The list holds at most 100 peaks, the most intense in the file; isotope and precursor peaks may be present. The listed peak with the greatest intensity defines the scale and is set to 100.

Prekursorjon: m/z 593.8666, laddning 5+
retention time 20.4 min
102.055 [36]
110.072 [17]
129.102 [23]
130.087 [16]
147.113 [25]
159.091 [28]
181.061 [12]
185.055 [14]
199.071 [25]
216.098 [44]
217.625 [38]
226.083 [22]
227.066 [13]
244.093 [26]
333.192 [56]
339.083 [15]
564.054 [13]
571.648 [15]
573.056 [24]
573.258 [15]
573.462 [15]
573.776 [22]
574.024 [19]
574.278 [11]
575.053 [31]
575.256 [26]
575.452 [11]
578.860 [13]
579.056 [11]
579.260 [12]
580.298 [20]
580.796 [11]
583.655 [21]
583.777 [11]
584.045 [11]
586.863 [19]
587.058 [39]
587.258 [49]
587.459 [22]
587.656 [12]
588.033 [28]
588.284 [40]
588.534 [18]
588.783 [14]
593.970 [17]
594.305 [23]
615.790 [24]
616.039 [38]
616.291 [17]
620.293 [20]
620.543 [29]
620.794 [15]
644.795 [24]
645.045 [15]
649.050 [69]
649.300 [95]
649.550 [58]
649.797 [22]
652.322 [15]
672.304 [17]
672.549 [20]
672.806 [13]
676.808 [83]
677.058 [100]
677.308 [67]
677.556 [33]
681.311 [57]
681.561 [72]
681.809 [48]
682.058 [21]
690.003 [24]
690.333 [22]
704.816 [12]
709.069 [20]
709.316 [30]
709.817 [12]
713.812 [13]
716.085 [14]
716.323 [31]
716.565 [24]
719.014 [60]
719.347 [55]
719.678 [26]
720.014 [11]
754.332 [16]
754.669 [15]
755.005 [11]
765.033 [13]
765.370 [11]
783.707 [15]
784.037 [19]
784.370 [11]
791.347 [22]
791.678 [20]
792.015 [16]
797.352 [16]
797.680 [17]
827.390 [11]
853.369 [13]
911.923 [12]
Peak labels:
147.11	y(1) +K
333.19	y(2) +W
580.30	y(10)++
690.00	y(18)+++
719.01	y(19)+++ +S
783.71	y(21)+++ +GH
244.09	b(2) +NE
129.10	y(1)-H2O
130.09	y(1)-NH3
226.08	b(2)-H2O
227.07	b(2)-NH3
216.10	a(2)
102.06	E immonium
110.07	H immonium
159.09	W immonium
580.80	y(10)++ M+1
690.33	y(18)+++ M+1
719.35	y(19)+++ M+1
719.68	y(19)+++ M+2
720.01	y(19)+++ M+3
784.04	y(21)+++ M+1
784.37	y(21)+++ M+2
Possible peptides:
1. NEEDEGHSNSSPRHTEAAAAQREEWK (very likely, 90%)
Modifications: none
Theoretical neutral mass: 2964.2983 Da
Error: -0.6 ppm
Cleavages seen: 7 of 25
Protein: Heterogeneous nuclear ribonucleoprotein D0 (Hnrnpd, Q60668)
Residues: 73-98
Organism: Mus musculus
Neutral mass: 2964.297 Da
Residues whose order the peaks leave open: N1-E2, E3-E5, G6-H7, N9-E16, A17-E24

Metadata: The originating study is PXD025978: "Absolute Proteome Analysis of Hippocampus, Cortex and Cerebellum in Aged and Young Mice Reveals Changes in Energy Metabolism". The sample material stems from Mus musculus. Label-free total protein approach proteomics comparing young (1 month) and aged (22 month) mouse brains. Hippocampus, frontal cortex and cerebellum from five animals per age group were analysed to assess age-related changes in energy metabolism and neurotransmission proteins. Conditions of this sample: strain: C57BL/10J; extract: SDS lysate, MED FASP LysC and trypsin digest. Protein digestion was performed with trypsin. Which instrument and fragmentation? Q Exactive HF and HCD.